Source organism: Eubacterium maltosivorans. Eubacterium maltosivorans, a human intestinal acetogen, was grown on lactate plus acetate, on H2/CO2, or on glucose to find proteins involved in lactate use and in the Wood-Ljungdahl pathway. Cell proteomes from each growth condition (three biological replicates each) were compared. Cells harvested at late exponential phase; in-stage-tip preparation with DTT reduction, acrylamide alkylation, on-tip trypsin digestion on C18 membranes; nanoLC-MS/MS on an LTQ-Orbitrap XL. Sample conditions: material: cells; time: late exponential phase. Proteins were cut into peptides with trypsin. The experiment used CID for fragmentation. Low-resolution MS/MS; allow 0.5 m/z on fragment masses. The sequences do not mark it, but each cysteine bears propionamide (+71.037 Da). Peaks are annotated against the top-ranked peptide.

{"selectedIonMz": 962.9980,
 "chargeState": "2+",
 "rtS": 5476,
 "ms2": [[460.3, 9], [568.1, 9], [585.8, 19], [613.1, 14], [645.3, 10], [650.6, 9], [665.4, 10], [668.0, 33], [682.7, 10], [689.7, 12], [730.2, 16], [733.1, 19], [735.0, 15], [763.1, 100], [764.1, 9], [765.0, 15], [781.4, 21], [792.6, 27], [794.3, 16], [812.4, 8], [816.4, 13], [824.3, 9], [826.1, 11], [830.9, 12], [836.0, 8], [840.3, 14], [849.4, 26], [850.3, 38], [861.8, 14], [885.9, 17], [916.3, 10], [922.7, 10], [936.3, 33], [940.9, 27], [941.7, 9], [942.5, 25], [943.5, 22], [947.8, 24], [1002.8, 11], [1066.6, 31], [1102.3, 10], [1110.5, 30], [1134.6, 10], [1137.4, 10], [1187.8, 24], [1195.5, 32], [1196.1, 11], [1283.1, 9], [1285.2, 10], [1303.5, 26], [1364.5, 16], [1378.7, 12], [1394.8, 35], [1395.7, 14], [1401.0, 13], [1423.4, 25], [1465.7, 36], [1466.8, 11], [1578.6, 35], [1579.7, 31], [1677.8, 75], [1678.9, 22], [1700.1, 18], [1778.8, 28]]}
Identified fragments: y4 460.3, y9 1066.6, y10 +E 1195.5, y12 +LD 1423.4, y13^2 +T 763.1, b7 730.2, b12 1394.8, b13 +A 1465.7, b14 +L 1578.6, b15 +V 1677.8, b16 +T 1778.8, b12 iso1 1395.7, b13 iso1 1466.8, b14 iso1 1579.7, b15 iso1 1678.9
Candidate sequences:
  TALDTLDESRYEALVTK 99%
Modified residues: none
Cleavages seen: 9 of 16
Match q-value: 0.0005
Observed mass: 1923.981 Da